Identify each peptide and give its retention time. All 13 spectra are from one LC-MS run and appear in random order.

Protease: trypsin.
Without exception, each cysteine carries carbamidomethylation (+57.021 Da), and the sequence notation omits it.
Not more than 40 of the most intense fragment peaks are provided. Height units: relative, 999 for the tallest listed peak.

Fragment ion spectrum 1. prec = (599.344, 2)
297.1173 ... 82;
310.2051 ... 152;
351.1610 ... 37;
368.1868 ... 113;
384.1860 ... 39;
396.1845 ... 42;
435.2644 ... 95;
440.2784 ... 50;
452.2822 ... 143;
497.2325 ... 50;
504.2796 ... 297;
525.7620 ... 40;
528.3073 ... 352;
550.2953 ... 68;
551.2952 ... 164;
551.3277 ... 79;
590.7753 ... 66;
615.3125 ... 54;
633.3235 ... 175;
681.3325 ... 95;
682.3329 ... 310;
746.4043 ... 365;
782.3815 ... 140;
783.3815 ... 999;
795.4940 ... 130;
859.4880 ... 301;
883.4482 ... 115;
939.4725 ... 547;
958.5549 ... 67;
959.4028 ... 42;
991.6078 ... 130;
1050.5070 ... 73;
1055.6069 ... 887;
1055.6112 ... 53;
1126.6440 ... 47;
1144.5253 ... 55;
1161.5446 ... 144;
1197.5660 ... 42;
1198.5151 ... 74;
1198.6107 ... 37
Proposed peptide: AAPVLLEPIM[Oxidation]K 0.99
Fragment ions: {"452.28": "b5", "504.28": "y4", "528.31": "y9^2", "615.31": "y5-H2O", "633.32": "y5", "746.40": "y6", "795.49": "y7-CH4SO", "859.49": "y7", "958.55": "y8", "991.61": "y9-CH4SO", "1055.61": "y9", "1126.64": "y10"}
Likely interfering peptide: EQGVTMDFIR (2+), giving y3 435.26, y4 550.30, y5 681.33, y6 782.38
RT: 44.2 min

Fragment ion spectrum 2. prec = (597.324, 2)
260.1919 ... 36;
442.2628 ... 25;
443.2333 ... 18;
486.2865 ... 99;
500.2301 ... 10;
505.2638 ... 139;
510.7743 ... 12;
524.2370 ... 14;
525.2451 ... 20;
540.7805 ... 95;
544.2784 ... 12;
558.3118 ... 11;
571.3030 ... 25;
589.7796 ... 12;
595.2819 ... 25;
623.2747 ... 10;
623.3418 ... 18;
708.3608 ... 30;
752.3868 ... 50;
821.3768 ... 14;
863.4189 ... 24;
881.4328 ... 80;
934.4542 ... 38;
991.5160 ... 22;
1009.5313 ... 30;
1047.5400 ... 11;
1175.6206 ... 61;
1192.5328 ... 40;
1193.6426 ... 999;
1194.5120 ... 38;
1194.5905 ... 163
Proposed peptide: IAKEEHPELK 0.99
Fragment ions: {"260.19": "y2", "442.26": "b4", "486.29": "y4", "505.26": "y8^2", "540.78": "y9^2", "571.30": "b5", "623.34": "y5", "708.36": "b6", "752.39": "y6", "863.42": "y7-H2O", "881.43": "y7", "934.45": "b8", "991.52": "y8-H2O", "1009.53": "y8", "1047.54": "b9", "1193.64": "precursor"}
RT: 2.5 min

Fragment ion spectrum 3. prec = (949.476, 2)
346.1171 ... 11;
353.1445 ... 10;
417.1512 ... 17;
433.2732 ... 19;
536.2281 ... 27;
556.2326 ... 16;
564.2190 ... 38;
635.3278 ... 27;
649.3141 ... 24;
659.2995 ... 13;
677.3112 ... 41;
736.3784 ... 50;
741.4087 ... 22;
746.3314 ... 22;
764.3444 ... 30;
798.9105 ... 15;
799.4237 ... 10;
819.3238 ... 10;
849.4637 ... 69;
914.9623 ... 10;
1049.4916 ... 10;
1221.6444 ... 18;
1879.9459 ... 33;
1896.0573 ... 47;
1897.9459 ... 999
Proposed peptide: ATEDFLSWVITSDTGKK 0.99
Fragment ions: {"433.27": "y4", "564.22": "b5", "635.33": "y6", "649.31": "a6", "659.30": "b6-H2O", "677.31": "b6", "736.38": "y7", "741.41": "y13^2", "746.33": "b7-H2O", "764.34": "b7", "798.91": "y14^2", "849.46": "y8", "1049.49": "b9", "1221.64": "y11", "1897.95": "precursor"}
RT: 70.9 min

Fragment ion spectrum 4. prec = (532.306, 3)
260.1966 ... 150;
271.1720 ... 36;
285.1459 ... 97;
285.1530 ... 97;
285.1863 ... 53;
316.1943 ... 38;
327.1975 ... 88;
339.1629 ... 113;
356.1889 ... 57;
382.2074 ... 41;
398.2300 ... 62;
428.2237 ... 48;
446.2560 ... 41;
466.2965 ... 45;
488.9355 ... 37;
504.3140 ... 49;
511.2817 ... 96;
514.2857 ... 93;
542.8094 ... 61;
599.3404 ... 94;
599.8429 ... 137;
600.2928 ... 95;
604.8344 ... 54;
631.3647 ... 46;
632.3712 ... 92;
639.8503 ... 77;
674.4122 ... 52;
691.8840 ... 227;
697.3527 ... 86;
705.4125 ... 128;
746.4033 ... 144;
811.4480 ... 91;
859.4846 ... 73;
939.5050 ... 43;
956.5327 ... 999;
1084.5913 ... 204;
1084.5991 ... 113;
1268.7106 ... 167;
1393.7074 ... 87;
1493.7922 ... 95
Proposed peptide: IVNALGAPIDGKGEIK 0.99
Fragment ions: {"260.20": "y2", "285.15": "internal-VNA", "316.19": "y6^2", "327.20": "b3", "356.19": "internal-NALG", "398.23": "b4", "446.26": "y4", "511.28": "internal-PIDGK", "514.29": "y10^2", "542.81": "y11^2", "599.34": "y12^2", "599.84": "y12^2 isotope", "631.36": "y6", "691.88": "y14^2", "746.40": "y7", "859.48": "y8", "939.51": "y9-NH3", "956.53": "y9", "1084.60": "y11", "1268.71": "y13"}
RT: 34.3 min

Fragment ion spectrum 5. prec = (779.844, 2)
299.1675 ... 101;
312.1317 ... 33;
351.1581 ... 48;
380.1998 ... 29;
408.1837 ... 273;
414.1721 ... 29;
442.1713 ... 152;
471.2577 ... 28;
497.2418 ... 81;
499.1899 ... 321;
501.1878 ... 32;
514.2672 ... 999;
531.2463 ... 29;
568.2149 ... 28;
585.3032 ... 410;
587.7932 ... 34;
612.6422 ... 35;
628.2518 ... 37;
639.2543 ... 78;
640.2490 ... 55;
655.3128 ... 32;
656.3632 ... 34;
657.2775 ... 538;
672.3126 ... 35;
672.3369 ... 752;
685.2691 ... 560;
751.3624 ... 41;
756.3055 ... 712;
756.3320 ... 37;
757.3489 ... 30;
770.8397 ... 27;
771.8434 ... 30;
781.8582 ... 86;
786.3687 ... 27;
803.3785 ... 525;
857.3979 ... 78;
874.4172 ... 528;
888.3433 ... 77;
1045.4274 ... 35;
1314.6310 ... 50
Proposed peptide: [Gln->pyro-Glu]-QLGCGWAMSAPGNAR 0.99
Fragment ions: {"442.17": "b4", "497.24": "y5-NH3", "499.19": "b5", "514.27": "y5", "585.30": "y6", "655.31": "y7-NH3", "657.28": "a6", "672.34": "y7", "685.27": "b6", "756.31": "b7", "770.84": "precursor-H2O^2", "803.38": "y8", "874.42": "y9"}
RT: 58.5 min

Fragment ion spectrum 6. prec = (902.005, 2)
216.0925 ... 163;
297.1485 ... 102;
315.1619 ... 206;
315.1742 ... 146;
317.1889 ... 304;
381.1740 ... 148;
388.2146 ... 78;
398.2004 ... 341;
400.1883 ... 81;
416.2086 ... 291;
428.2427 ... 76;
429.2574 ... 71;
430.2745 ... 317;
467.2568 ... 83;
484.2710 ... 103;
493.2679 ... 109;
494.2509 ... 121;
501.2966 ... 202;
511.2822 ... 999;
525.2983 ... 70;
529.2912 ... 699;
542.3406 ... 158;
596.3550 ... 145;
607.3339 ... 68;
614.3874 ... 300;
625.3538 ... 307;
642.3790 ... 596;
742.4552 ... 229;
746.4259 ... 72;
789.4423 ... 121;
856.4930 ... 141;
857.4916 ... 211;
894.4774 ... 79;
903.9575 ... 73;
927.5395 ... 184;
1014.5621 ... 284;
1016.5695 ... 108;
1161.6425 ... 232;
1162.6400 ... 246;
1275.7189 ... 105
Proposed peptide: TNVTLIFSANQALLAAR 0.99
Fragment ions: {"216.09": "b2", "297.15": "b3-H2O", "315.16": "b3", "317.19": "y3", "388.21": "a4", "398.20": "b4-H2O", "416.21": "b4", "430.27": "y4", "501.30": "a5", "511.28": "b5-H2O", "529.29": "b5", "614.39": "y6", "625.35": "b6-NH3", "642.38": "b6", "742.46": "y7", "789.44": "b7", "856.49": "y8", "927.54": "y9", "1014.56": "y10", "1161.64": "y11", "1162.64": "y11 isotope"}
RT: 74.8 min

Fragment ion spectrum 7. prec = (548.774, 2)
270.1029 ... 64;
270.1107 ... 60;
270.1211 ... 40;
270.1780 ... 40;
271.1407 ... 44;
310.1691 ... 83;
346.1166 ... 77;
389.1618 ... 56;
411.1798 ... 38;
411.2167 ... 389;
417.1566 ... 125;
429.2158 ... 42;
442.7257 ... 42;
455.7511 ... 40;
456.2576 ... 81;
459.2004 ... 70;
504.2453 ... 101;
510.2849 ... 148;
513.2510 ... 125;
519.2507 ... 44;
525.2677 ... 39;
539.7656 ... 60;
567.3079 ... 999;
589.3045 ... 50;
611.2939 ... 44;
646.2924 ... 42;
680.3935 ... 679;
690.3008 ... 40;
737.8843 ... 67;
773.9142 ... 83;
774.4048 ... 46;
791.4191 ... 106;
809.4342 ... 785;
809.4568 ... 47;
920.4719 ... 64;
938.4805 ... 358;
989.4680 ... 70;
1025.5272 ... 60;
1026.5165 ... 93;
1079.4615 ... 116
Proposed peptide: ASEELGVTYK 0.99
Fragment ions: {"270.11": "b3-H2O", "270.18": "internal-LGV", "310.17": "y2", "389.16": "a4", "411.22": "y3", "417.16": "b4", "459.20": "internal-SEEL", "504.25": "y9-H2O^2", "510.28": "y4", "513.25": "y9^2", "539.77": "precursor-H2O^2", "567.31": "y5", "680.39": "y6", "791.42": "y7-H2O", "809.43": "y7", "920.47": "y8-H2O", "938.48": "y8", "1025.53": "y9"}
RT: 17.3 min

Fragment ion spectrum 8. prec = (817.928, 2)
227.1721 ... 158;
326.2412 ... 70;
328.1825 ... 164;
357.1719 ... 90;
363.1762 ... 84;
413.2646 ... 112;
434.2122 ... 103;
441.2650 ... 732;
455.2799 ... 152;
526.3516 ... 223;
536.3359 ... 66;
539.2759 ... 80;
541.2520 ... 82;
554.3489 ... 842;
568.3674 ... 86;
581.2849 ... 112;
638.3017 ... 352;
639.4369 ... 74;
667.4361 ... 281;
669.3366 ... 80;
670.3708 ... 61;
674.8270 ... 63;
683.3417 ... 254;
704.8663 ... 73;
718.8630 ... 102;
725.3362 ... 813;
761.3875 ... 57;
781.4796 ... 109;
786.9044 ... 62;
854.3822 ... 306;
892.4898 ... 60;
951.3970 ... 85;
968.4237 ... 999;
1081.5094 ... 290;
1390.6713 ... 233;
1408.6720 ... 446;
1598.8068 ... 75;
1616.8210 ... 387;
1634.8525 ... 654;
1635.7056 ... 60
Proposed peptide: LIVDLINESGFAGMR 0.99
Fragment ions: {"227.17": "b2", "326.24": "b3", "328.18": "internal-IVD", "357.17": "internal-INE", "363.18": "y3", "434.21": "y4", "441.27": "b4", "536.34": "b5-H2O", "541.25": "y10^2", "554.35": "b5", "581.28": "y5", "638.30": "y6", "639.44": "a6", "667.44": "b6", "725.34": "y7", "761.39": "y14^2", "781.48": "b7", "854.38": "y8", "892.49": "b8-H2O", "951.40": "y9-NH3", "968.42": "y9", "1081.51": "y10", "1390.67": "y13-H2O", "1408.67": "y13", "1634.85": "precursor"}
RT: 77.4 min

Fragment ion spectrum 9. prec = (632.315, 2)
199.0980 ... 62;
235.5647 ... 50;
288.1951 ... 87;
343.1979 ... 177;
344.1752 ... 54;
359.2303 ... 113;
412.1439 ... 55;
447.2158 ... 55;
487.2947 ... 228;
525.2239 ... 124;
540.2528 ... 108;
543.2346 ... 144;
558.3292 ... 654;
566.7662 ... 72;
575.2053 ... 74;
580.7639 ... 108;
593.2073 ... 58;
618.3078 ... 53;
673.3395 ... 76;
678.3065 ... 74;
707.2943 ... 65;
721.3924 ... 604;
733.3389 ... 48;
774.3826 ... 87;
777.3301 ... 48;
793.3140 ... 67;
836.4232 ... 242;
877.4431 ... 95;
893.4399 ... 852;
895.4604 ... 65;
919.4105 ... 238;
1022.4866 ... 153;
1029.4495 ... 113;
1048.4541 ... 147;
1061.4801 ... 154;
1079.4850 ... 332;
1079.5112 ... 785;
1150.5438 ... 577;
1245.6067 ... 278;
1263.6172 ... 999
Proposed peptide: LAGEGDYAQALR 0.99
Fragment ions: {"288.20": "y2", "359.23": "y3", "447.22": "y8^2", "487.29": "y4", "525.22": "b6-H2O", "540.25": "y10^2", "543.23": "b6", "558.33": "y5", "566.77": "y11-H2O^2", "721.39": "y6", "777.33": "b8", "836.42": "y7", "893.44": "y8", "1022.49": "y9", "1061.48": "y10-H2O", "1079.51": "y10", "1150.54": "y11", "1263.62": "precursor"}
RT: 27.5 min

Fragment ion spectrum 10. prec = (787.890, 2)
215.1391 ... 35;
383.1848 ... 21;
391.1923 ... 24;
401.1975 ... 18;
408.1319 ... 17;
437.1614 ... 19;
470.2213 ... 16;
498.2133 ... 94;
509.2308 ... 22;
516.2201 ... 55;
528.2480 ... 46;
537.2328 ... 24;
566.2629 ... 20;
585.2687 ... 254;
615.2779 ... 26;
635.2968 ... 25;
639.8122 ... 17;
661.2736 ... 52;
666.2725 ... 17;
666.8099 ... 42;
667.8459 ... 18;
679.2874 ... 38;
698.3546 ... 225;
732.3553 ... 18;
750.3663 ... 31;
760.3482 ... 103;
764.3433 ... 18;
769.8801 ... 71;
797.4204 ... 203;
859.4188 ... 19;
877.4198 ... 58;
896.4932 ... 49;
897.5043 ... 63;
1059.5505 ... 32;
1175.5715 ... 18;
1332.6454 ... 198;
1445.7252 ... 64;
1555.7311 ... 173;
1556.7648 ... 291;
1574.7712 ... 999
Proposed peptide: EIGTDYVVIGHSER 0.99
Fragment ions: {"215.14": "a2", "383.18": "b4-H2O", "391.19": "y3", "401.20": "b4", "437.16": "internal-GTDY", "498.21": "b5-H2O", "516.22": "b5", "528.25": "y4", "585.27": "y5", "661.27": "b6-H2O", "679.29": "b6", "698.35": "y6", "760.35": "b7-H2O", "797.42": "y7", "859.42": "b8-H2O", "877.42": "b8", "896.49": "y8", "1059.55": "y9", "1332.65": "y12", "1445.73": "y13", "1574.77": "precursor"}
RT: 30.5 min

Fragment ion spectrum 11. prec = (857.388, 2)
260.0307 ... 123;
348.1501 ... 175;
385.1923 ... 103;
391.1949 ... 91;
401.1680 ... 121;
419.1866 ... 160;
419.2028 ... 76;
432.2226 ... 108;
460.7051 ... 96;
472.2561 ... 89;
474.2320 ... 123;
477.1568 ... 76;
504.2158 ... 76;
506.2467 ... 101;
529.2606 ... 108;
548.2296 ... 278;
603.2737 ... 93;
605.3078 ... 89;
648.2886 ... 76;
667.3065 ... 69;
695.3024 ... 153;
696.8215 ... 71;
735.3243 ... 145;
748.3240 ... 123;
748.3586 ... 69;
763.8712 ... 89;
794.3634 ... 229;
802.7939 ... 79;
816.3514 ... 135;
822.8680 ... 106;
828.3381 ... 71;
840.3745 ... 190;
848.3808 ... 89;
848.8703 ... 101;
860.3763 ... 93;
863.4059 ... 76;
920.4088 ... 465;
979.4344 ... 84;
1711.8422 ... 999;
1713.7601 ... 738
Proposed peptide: AFEAEFVGQSETENR 0.99
Fragment ions: {"348.15": "b3", "391.19": "a4", "401.17": "y3-NH3", "419.19": "b4", "432.22": "internal-FVGQ", "460.71": "y8^2", "548.23": "b5", "648.29": "y5", "667.31": "a6", "695.30": "b6", "735.32": "y6", "748.32": "y13^2", "794.36": "b7", "848.38": "precursor-H2O^2", "848.87": "precursor-NH3^2", "920.41": "y8", "979.43": "b9", "1713.76": "precursor"}
RT: 35.3 min

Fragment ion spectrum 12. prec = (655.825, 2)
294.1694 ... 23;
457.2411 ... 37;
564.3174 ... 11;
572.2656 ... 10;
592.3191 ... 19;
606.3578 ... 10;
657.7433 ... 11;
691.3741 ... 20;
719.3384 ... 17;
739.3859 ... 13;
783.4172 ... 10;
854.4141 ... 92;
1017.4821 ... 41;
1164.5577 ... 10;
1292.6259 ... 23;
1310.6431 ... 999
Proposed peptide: [Gln->pyro-Glu]-QNRPLFDYFK 0.99
Fragment ions: {"457.24": "y3", "572.27": "y4", "592.32": "b5", "719.34": "y5", "739.39": "b6", "854.41": "b7", "1017.48": "b8", "1164.56": "b9", "1310.64": "precursor"}
RT: 58.4 min

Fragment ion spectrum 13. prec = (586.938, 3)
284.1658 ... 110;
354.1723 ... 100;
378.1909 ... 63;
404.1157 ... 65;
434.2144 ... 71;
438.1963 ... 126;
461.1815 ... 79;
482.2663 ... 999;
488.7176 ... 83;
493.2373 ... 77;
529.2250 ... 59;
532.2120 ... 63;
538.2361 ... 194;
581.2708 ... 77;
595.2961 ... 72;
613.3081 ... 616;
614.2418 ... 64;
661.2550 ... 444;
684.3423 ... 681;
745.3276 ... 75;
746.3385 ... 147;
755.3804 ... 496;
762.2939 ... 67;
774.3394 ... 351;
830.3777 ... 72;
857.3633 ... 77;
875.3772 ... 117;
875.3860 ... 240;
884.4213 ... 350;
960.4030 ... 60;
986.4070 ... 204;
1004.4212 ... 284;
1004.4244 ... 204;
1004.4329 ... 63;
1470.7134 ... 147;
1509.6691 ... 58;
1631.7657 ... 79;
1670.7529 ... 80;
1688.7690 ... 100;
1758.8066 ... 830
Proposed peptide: AGCDKEITEAAMPTHK 0.99
Fragment ions: {"284.17": "y2", "378.19": "y7^2", "404.12": "b4", "438.20": "b8^2", "482.27": "y4", "493.24": "y9^2", "529.23": "b10-H2O^2", "532.21": "b5", "538.24": "b10^2", "595.30": "y5-H2O", "613.31": "y5", "661.26": "b6", "684.34": "y6", "746.34": "a7", "755.38": "y7", "774.34": "b7", "875.39": "b8", "884.42": "y8", "986.41": "b9-H2O", "1004.43": "b9", "1470.71": "y13", "1670.75": "y15-NH3", "1758.81": "precursor"}
RT: 11.4 min